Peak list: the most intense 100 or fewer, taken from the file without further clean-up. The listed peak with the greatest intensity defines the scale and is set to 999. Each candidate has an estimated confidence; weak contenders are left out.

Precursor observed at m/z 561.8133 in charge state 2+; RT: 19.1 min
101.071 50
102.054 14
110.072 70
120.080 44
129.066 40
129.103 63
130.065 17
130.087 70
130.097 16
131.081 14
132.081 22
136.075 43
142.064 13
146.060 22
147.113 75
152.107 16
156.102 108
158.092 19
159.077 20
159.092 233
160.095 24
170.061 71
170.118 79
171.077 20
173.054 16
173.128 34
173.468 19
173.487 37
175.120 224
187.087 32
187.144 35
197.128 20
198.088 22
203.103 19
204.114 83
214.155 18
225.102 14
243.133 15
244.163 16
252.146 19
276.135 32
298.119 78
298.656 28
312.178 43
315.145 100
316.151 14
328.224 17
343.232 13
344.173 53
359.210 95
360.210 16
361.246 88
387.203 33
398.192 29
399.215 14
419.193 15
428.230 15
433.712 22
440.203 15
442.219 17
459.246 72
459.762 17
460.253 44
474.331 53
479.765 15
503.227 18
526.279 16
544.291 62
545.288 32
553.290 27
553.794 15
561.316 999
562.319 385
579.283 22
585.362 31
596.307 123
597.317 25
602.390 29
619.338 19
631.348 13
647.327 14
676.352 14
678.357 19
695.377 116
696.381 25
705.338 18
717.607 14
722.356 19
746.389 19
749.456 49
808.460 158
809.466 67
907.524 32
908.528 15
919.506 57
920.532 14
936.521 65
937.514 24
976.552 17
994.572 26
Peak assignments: a2+ at 101.071; F immonium at 120.080; b2+ at 129.066; y1-H2O+ at 129.103; y1-NH3+ at 130.087; y1+ at 147.113; b3-H2O+ at 198.088; y2+ at 361.246; y3+ at 474.331; b6-H2O+ at 503.227; y4-NH3+ at 585.362; y4+ at 602.390; y5+ at 749.456; y7+ at 907.524; y7+ M+1 at 908.528; y8-H2O+ at 976.552; y8+ at 994.572
Peptide candidates:
  GASGTFQLK(+86.04)K - 90%
PTMs: hydroxyisobutyrylation on K9 | Explained intensity: 14% | Cleavages seen: 7 of 9 | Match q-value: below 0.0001 | Source protein: Heterochromatin protein 1-binding protein 3 (Hp1bp3, Q3TEA8) | Species: Mus musculus | Order not shown by the fragments: G1-A2, G4-T5

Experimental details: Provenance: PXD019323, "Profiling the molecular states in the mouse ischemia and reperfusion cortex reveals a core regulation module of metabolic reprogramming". Species: Mus musculus. The protease used was trypsin. Setup: Q Exactive Plus, HCD.